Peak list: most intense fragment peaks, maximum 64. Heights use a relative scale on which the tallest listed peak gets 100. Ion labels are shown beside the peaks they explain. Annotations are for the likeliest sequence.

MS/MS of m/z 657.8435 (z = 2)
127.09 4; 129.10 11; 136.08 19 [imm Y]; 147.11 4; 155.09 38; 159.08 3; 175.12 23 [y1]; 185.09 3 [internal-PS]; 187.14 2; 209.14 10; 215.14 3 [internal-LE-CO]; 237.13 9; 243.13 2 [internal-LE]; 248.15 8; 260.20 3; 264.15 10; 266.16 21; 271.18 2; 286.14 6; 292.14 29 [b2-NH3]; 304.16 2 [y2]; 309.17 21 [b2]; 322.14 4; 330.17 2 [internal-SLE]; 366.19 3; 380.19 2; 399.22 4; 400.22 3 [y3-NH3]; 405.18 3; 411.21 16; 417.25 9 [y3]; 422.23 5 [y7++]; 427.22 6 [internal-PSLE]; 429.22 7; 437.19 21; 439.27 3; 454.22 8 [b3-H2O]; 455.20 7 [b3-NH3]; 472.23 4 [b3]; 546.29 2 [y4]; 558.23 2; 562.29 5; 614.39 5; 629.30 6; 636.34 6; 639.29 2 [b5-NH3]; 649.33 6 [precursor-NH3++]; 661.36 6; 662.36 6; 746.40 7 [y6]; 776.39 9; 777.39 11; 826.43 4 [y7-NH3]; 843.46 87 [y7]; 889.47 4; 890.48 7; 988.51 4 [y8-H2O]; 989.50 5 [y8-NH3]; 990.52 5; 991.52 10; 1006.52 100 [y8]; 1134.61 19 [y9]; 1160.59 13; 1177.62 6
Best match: [Carbamyl]-HKYPSLELER
Confidence: very high, 99%
Formula: C58H91N17O18
Theoretical neutral mass: 1313.6728 Da
Intensity explained: 56%
Bonds covered: 8 of 9
Source protein: Heterochromatin protein 1-binding protein 3 (HP1BP3, Q5SSJ5)
Taxon: Homo sapiens
Observed mass: 1313.672 Da
Residues whose order the peaks leave open: S5-L6

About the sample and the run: Sample species: Homo sapiens. Conditions of this sample: clinical group: histologically normal; time: adult; material: CD4+ T cells; extract: basic reversed-phase peptide fractionation; method: basic reversed-phase fractionation, LTQ Orbitrap Elite; fraction: 14. The fragments were produced by HCD.